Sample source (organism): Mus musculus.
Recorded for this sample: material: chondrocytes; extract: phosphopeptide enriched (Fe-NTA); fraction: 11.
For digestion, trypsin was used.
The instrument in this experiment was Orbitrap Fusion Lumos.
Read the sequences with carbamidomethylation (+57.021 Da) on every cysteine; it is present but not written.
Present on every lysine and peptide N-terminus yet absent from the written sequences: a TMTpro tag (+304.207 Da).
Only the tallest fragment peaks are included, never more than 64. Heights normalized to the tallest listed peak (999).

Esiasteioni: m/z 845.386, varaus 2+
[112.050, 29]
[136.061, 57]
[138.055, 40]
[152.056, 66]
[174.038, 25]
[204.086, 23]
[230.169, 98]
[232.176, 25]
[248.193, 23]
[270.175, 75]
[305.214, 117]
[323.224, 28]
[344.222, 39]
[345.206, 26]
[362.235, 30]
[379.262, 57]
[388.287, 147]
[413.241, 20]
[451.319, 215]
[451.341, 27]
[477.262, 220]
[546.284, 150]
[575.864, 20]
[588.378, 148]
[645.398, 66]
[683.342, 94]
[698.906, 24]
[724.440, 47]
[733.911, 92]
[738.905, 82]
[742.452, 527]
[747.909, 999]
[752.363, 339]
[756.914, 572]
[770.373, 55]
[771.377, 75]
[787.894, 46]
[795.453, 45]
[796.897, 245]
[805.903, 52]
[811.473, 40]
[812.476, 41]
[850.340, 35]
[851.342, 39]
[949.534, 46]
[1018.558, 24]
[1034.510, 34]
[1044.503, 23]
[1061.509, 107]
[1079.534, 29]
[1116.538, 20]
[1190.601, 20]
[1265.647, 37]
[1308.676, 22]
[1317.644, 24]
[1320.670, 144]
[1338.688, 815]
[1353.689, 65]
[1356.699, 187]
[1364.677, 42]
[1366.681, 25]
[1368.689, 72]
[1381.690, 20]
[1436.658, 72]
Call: GDS(ph)HS(ph)PGHK
Reliability: 99%
PTMs: phosphorylation on S3 and phosphorylation on S5
Calculated mass: 1688.7570 Da
Bonds covered: 6 of 8
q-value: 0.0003
Protein match: Serine/arginine repetitive matrix protein 2 (Srrm2, Q8BTI8)
Explained peaks: tag ion at 305.214 | b1 at 362.235 | y1 at 451.319 | b2 at 477.262 | b3-98 at 546.284 | y2 at 588.378 | y3 at 645.398 | b4-98 at 683.342 | y4-18 at 724.440 | y4 at 742.452 | y5-98 at 811.473 | y5-98 iso1 at 812.476 | b5-98 at 850.340